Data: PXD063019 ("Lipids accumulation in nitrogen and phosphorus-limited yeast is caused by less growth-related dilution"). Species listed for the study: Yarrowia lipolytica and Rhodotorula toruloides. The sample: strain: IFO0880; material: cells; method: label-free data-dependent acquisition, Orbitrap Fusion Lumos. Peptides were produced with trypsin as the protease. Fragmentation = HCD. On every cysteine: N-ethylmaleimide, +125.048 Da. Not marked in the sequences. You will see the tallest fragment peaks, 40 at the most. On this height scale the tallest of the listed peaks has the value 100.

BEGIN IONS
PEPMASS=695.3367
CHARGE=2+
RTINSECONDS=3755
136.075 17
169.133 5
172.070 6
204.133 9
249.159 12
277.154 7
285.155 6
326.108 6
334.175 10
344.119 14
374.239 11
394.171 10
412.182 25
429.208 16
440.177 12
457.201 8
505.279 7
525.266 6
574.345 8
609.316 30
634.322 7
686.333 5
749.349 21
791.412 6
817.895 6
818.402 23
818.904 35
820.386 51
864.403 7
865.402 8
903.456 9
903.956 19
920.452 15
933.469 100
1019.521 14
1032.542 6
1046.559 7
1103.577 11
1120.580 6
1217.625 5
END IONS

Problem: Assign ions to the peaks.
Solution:
ion	m/z
int. NG	172.07
y2	204.13
int. NGI	285.16
b4-18	326.11
b4	344.12
y4	374.24
a5	429.21
b5-17	440.18
b5	457.20
y5	505.28
y12^2+	609.32
y6	634.32
parent-18^2+	686.33
y7	749.35
y8	820.39
y9	933.47
y10	1046.56
y11	1103.58
y12	1217.63

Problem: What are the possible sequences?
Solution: GDNGILADEMGLGK - 0.99

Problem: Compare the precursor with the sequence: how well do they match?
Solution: A theoretical m/z of 695.3376 puts the error at -1.2 ppm.

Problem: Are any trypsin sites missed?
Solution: Missed cleavages: none.

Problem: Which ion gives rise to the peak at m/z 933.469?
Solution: The m/z 933.469 peak is y9, meaning the last 9 residues (LADEMGLGK), charge 1+.

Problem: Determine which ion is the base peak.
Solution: The ion y9 accounts for m/z 933.469: the last 9 residues (LADEMGLGK), charge 1+.